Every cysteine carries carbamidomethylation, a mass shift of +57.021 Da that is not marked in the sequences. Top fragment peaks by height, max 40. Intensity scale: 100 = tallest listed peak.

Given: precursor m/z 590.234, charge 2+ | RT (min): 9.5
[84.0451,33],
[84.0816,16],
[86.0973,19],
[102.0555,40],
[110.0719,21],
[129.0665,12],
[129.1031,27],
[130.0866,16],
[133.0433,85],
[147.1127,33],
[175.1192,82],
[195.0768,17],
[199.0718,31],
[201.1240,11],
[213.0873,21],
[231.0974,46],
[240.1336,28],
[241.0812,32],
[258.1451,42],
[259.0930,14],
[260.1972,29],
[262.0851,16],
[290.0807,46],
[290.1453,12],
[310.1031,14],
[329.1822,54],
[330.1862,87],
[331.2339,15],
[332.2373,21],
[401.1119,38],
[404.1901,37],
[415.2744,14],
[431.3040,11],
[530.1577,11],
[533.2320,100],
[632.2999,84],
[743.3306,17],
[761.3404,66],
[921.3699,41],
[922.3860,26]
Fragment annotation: {"84.0451": "Imm-E-18", "102.0555": "a1", "133.0433": "Imm-C(cam)", "175.1192": "y1", "231.0974": "a2", "241.0812": "b2-18", "259.0930": "b2", "262.0851": "int. EC-28", "290.0807": "int. EC", "290.1453": "y2", "401.1119": "b3-18", "404.1901": "y3", "530.1577": "b4-18", "533.2320": "y4", "632.2999": "y5", "743.3306": "y6-18", "761.3404": "y6", "921.3699": "y7"}
Proposed sequence: EECEVENDR 0.99
Molecular formula: C44H70N14O22S | Matched intensity: 59% | Backbone bonds with an ion: 7 of 8 | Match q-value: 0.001 | Neutral mass: 1178.453 Da | Specificity: one end was not made by the enzyme

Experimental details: The runs appear to be proteomic (1 µg total) injections of what may be sand samples, possibly extracted with acetic acid. They fall into two groups (e1 and e2) with three runs each. The proteins were cleaved with trypsin. Acquired with HCD fragmentation.